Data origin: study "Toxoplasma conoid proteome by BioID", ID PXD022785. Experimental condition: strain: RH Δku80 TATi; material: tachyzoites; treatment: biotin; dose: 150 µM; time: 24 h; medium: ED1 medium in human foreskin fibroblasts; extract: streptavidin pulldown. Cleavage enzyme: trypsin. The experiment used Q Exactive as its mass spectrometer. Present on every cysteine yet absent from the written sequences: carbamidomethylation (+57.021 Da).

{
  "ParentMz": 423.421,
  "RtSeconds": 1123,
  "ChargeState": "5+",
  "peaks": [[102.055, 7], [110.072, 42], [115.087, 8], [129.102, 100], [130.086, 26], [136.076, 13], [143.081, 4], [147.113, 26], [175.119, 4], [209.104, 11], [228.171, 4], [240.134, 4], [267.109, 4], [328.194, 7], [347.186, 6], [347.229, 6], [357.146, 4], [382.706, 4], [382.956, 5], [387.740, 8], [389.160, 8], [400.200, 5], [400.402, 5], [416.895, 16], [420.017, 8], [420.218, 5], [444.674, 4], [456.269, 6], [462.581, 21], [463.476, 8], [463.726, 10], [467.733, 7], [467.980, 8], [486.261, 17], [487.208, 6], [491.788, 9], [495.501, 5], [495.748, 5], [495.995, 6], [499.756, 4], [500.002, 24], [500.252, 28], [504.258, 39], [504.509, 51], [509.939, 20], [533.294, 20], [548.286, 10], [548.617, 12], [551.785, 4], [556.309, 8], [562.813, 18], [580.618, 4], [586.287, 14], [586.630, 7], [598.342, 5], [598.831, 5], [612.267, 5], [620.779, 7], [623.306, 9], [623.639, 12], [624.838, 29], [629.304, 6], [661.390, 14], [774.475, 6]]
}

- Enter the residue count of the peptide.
  19 residues.

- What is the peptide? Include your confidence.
  VKENDAAHHEAHLKGESIK
P(correct): 0.99
Other possibilities: nothing close

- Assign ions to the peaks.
  147.113 [y1]; 347.229 [y3]; 533.294 [y5]; 661.390 [y6]; 774.475 [y7]; 387.740 [y7++]; 456.269 [y8++]; 491.788 [y9++]; 328.194 [y9+++]; 556.309 [y10++]; 624.838 [y11++]; 416.895 [y11+++]; 462.581 [y12+++]; 486.261 [y13+++]; 509.939 [y14+++]; 548.286 [y15+++]; 629.304 [y17+++]; 228.171 [b2]; 586.287 [b5]; 129.102 [y1-H2O]; 130.086 [y1-NH3]; 420.017 [precursor-NH3^5]; 102.055 [imm E]; 110.072 [imm H]; 420.218 [precursor-NH3^5 13C]; 548.617 [y15+++ 13C]

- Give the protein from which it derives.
  Ribosomal protein L21, putative (BN1205_006195, A0A125YMU1), residues 109 to 127.

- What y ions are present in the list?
  y1, y3, y5, y6, y7, y8, y9, y10, y11, y12, y13, y14, y15 and y17.

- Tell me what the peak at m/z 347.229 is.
  For m/z 347.229, the assignment is y3: the last 3 residues (SIK), charge 1+.

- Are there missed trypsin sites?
  Count: 2. Location: after K2 and K14.